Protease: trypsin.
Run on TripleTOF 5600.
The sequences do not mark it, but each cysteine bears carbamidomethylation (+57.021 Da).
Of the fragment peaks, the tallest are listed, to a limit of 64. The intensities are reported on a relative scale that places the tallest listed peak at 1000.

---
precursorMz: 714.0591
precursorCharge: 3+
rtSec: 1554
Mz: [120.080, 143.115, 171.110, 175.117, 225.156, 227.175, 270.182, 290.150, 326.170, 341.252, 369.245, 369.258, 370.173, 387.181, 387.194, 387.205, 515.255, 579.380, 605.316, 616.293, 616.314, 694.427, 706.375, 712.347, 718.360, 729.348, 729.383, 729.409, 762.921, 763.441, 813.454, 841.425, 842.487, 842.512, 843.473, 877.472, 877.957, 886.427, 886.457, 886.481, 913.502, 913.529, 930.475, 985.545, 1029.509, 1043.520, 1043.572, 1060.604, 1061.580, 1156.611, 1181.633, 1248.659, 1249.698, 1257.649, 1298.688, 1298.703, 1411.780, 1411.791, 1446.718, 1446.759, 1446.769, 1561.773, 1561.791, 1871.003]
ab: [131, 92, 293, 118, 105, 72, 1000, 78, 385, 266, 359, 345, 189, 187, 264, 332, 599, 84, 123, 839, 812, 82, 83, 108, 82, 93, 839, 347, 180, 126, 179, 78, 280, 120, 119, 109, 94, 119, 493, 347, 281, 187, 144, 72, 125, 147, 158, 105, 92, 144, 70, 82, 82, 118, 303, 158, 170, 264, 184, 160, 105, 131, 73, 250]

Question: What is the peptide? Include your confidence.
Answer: AVVVPLDPTSTFALITQPDR (very high, 99%)

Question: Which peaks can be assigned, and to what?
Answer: {"b3": 270.182, "y6": 729.383, "y5": 616.314, "y4": 515.255, "y16²⁺": 886.457, "internal PLD": 326.170, "b4": 369.245, "b2": 171.110, "y8": 913.502, "y7": 842.487, "a4": 341.252, "y3": 387.194, "y17": 1871.003, "y3-NH3": 370.173, "b14": 1411.780, "y13": 1446.759, "y9-NH3": 1043.572, "b13": 1298.703, "Imm-F": 120.080, "y1": 175.117, "y16-H2O²⁺": 877.472, "y16-NH3²⁺": 877.957, "a2": 143.115, "b6": 579.380, "b7": 694.427, "y11": 1248.659, "y2": 290.150, "y14": 1561.791, "internal LI": 227.175, "y18²⁺": 985.545}

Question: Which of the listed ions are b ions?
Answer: b2, b3, b4, b6, b7, b13 and b14.

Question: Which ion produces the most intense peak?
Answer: mz=270.182; ion=b3; description=the first 3 residues (AVV), charge 1+

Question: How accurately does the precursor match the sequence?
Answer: Taking 714.0598 as the calculated m/z, the error equals -1.0 ppm.